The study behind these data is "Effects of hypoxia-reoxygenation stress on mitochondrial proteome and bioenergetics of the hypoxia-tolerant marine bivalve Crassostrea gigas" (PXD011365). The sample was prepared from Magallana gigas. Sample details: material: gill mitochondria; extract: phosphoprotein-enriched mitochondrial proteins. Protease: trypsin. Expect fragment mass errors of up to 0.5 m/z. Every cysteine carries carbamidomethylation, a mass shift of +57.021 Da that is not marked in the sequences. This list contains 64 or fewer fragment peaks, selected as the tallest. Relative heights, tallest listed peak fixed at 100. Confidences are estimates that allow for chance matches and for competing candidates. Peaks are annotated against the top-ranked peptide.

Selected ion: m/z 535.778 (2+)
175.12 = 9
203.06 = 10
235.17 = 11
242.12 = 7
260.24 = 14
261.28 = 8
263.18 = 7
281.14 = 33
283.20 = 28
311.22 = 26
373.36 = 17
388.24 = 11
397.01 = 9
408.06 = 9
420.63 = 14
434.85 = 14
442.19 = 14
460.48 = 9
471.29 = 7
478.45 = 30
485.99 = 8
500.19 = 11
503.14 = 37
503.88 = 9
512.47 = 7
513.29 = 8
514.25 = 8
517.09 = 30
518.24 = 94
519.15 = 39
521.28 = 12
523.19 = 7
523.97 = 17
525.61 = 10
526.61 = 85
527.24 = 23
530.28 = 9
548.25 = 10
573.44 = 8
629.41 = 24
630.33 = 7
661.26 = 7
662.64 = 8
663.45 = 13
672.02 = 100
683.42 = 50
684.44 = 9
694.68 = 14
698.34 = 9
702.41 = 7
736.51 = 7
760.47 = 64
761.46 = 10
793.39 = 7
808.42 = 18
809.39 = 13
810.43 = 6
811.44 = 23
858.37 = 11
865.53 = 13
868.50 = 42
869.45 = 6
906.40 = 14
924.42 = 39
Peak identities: a2 (175.12), b2 (203.06), b3-H2O (242.12), y2 (260.24), y3 (373.36), b4 (388.24), y7++ (434.85), y8++ (478.45), b5-NH3 (518.24), b5-NH3 13C (519.15), precursor-H2O++ (526.61), y5 (683.42), y5 13C (684.44), b6 (698.34), b7-H2O (793.39), y6 or b7 (811.44), y7 (868.50), y7 13C (869.45), b8-H2O (906.40), b8 (924.42)
Best match: DSGQFYLIK 0.99
Molecular formula: C50H75N11O15
Explained intensity: 43%
Cleavages seen: 6 of 8
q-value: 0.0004